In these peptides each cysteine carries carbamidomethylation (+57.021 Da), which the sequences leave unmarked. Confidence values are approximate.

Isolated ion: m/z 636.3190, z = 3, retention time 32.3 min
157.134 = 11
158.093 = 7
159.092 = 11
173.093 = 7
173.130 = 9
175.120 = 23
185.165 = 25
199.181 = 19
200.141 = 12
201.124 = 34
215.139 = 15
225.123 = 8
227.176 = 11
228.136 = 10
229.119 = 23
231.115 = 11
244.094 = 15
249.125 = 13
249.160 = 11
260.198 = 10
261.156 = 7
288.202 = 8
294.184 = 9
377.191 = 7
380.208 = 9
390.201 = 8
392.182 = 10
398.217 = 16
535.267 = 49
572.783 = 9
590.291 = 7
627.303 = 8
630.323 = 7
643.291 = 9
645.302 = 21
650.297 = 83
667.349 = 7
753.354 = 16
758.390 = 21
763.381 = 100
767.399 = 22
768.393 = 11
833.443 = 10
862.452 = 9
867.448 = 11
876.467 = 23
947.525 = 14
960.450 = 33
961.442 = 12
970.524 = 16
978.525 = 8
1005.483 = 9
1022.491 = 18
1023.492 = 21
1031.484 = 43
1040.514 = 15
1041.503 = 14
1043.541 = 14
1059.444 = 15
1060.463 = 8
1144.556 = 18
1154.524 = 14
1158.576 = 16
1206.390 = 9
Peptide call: KICDQISDAILDSCLR
Certainty: almost certain
Elemental formula: C78H135N23O28S2
Calculated mass: 1905.9288 Da
Intensity explained: 54%
Cleavages seen: 10 of 15
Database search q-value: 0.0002
Precursor neutral mass: 1905.935 Da
Peptide ends: one end was not made by the enzyme
Order not fixed by the main ion series: K1-C3, D4-Q5, S7-D8, S13-C14
Peak labels: y1-NH3 158.093 | int. IS-CO 173.130 | y1 175.120 | int. IL-CO 199.181 | int. IS 201.124 | int. IL 227.176 | int. LD 229.119 | int. DQ 244.094 | y2 288.202 | y4 535.267 | b10^2 572.783 | b5-H2O 627.303 | precursor-H2O^3 630.323 | b5 645.302 | y5 650.297 | y13^2 753.354 | b6 758.390 | y6 763.381 | y7 876.467 | b8 960.450 | b9 1031.484 | b10 1144.556

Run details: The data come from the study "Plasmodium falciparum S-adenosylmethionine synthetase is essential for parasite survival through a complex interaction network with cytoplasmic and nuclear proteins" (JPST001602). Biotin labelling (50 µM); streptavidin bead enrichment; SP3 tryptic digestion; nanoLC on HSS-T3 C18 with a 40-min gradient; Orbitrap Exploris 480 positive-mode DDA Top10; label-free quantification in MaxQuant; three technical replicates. Conditions of this sample: organism: Plasmodium falciparum; strain: NF54; extract: streptavidin pull-down of biotinylated proteins; method: nanoLC-MS/MS Orbitrap Exploris 480 DDA positive mode. Proteins were subjected to digestion with trypsin. The fragmentation method was HCD.